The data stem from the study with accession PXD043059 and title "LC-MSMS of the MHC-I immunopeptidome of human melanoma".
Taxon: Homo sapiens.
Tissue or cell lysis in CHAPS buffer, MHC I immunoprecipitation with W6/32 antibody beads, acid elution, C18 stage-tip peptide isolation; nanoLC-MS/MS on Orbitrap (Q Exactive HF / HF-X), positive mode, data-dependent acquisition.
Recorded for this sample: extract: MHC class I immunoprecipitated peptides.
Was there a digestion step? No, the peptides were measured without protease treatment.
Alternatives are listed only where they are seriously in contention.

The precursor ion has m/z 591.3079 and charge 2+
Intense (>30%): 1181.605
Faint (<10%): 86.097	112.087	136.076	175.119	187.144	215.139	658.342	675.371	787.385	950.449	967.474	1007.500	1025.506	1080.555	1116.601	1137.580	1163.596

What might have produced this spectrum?
TLYEGTWRR
Probability: 99%
Close rivals: none close

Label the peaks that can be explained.
1181.605 -> precursor, 187.144 -> a(2), 950.449 -> y(7)-NH3, 675.371 -> y(5), 967.474 -> y(7), 175.119 -> y(1), 136.076 -> immonium Y, 215.139 -> b(2), 787.385 -> y(6)-NH3, 658.342 -> y(5)-NH3, 1080.555 -> y(8), 1007.500 -> b(8), 112.087 -> immonium R-NH3, 86.097 -> immonium L/I